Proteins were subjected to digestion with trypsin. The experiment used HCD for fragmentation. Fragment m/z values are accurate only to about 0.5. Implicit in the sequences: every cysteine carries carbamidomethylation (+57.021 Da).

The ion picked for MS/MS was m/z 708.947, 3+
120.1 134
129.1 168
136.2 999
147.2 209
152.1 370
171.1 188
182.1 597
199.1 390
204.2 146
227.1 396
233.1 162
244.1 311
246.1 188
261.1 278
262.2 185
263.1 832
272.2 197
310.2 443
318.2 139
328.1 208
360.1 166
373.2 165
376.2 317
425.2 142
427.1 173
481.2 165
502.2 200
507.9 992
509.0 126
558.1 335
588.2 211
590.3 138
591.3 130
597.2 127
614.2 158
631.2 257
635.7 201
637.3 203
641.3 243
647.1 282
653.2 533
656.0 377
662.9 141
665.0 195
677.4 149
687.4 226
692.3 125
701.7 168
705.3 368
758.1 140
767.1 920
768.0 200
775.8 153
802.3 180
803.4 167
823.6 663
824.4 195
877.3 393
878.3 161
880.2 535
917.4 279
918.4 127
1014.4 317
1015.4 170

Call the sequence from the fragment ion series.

Given a precursor m/z of 708.947 and a charge of 3+, the neutral mass equals 2123.819 Da.

Here is the y series, read from the C-terminus and starting from water plus a proton (19.018):
y1 147.2: +128.2 = K/Q
y2 310.2: +163.0 = Y
y3 425.2: +115.0 = D
y4 588.2: +163.0 = Y
y5 687.4: +99.2 = V
y6 802.3: +114.9 = D
y7 917.4: +115.1 = D
y8 1014.4: +97.0 = P
From: last y ion; to: whole peptide (MH+); difference: 1110.4 = an unread stretch

The b-ion series, read from the N-terminus, with a start of 1.007 (one proton):
b2 244.1: +243.1 = a mass that would fit D + K/Q, or E + N, or G + W, or R + S
b3 373.2: +129.1 = E
b4 502.2: +129.0 = E
b5 631.2: +129.0 = E
b7 877.3: +246.1 = a mass that would fit D + M, or F + V, or M(+15.99) + V

Across the two ladders, b 877.3 to the complement of y 1014.4: 234.1 = a mass that would fit A + Y, or F + S, or H + P, or M(+15.99) + S

Putting the steps together: [243.1]EEE[246.1][234.1]PDDVYDY(K/Q). This is not a full sequence.

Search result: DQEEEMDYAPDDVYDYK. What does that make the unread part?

Gap 243.1 -> DQ (243.086)
Gap 246.1 -> MD (246.067)
Gap 234.1 -> YA (234.100)
Its calculated mass is 2123.815 Da, and the precursor gives 2123.819.

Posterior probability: 99%
Fragment matches:
y1-H2O	129.1
imm(Y)	136.2
y1	147.2
b2	244.1
y2	310.2
b3	373.2
y3	425.2
b4	502.2
y8²⁺	507.9
y4	588.2
b5-NH3	614.2
b5	631.2
b11-H2O²⁺	653.2
y5	687.4
y6	802.3
b7	877.3
b7+i	878.3
y7	917.4
y7+i	918.4
y8	1014.4
y8+i	1015.4